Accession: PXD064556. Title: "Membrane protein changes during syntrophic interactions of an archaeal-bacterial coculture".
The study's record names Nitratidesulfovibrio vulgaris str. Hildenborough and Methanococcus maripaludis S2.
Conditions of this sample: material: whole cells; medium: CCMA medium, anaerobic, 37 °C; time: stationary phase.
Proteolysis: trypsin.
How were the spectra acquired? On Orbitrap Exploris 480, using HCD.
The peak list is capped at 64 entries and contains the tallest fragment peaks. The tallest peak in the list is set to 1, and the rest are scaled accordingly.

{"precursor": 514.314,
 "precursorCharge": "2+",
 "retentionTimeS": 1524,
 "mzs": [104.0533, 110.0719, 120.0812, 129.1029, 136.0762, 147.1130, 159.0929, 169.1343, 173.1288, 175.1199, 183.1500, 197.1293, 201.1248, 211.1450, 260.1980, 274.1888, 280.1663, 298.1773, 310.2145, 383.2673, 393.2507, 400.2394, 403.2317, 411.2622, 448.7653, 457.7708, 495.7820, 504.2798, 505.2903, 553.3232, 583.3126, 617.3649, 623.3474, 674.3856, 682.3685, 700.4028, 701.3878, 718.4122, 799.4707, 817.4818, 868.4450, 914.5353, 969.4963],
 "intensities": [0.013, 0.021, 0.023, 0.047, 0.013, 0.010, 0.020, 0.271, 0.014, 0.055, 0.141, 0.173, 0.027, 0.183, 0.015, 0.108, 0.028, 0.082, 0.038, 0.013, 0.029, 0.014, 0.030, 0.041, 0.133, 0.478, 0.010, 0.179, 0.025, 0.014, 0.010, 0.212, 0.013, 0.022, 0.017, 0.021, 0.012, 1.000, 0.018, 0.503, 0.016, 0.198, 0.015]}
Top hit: LPVTLTEVR
Match confidence: almost certain, 99%
Mods: none
Calculated monoisotopic mass: 1026.6073 Da
Bond coverage: 8 of 8
Protein's organism: Nitratidesulfovibrio vulgaris
Precursor neutral mass: 1026.613 Da
Stretches of unproven order: none
Peaks accounted for:
- int(PV-CO), 169.1343
- int(VT-CO), 173.1288
- y1+, 175.1199
- a2+, 183.1500
- int(PV), 197.1293
- int(VT), 201.1248
- b2+, 211.1450
- y2+, 274.1888
- int(PVT-H2O), 280.1663
- int(PVT), 298.1773
- b3+, 310.2145
- a4+, 383.2673
- b4-H2O+, 393.2507
- y7-H2O++, 400.2394
- y3+, 403.2317
- b4+, 411.2622
- y8-H2O++, 448.7653
- y8++, 457.7708
- y4+, 504.2798
- y5+, 617.3649
- y6-H2O+, 700.4028
- y6-NH3+, 701.3878
- y6+, 718.4122
- y7-H2O+, 799.4707
- y7+, 817.4818
- y8+, 914.5353